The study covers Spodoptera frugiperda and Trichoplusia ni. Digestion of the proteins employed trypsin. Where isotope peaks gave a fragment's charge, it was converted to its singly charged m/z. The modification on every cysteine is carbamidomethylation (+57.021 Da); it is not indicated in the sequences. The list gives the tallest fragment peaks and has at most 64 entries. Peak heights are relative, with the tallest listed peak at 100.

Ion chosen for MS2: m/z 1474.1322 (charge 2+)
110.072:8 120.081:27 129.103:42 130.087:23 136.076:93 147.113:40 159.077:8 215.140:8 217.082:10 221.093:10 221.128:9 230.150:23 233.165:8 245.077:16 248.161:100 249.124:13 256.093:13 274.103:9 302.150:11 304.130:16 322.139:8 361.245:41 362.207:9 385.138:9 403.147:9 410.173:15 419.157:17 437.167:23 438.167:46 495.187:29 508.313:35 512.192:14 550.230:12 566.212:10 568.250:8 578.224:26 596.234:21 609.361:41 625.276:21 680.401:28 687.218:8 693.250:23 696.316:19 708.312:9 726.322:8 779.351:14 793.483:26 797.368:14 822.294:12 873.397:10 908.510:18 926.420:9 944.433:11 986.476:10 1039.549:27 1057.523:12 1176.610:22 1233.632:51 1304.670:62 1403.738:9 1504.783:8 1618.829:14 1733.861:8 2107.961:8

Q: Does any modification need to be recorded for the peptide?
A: Yes, report cyclisation to pyroglutamate on the N-terminus.

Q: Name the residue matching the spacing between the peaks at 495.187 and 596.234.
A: The difference is 101.047, which corresponds to threonine (T), residue mass 101.048.

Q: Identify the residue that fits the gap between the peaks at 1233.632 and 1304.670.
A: That is a gap of 71.038, so it matches alanine (A) (residue mass 71.037).

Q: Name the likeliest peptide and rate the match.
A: (-17.03)-QYYGTDESGDDDNTVAGHMDLATFITK
Confidence in the match: high, 99%

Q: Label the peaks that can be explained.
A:
mz,ion
248.16,y2+
136.08,imm Y
1304.67,y12+
1233.63,y11+
438.17,b3+
129.10,y1-H2O+
609.36,y5+
361.25,y3+
147.11,y1+
508.31,y4+
495.19,b4+
680.40,y6+
120.08,imm F
1039.55,y9+
793.48,y7+
578.22,b5-H2O+
693.25,b6-H2O+
437.17,int. YGTD
230.15,y2-H2O+
130.09,y1-NH3+
1176.61,y10+
596.23,b5+
908.51,y8+
245.08,int. DE
304.13,int. YGT-H2O
410.17,a3+
1618.83,y15+
249.12,int. TF
256.09,int. GTD-H2O
822.29,b7-H2O+
217.08,int. TD
221.09,int. YG
274.10,int. GTD
1403.74,y13+
403.15,int. GTDE
362.21,int. TFI
221.13,int. TF-CO
110.07,imm H
159.08,int. GT
1504.78,y14+
2107.96,y20+
215.14,int. IT
322.14,int. YGT
1733.86,y16+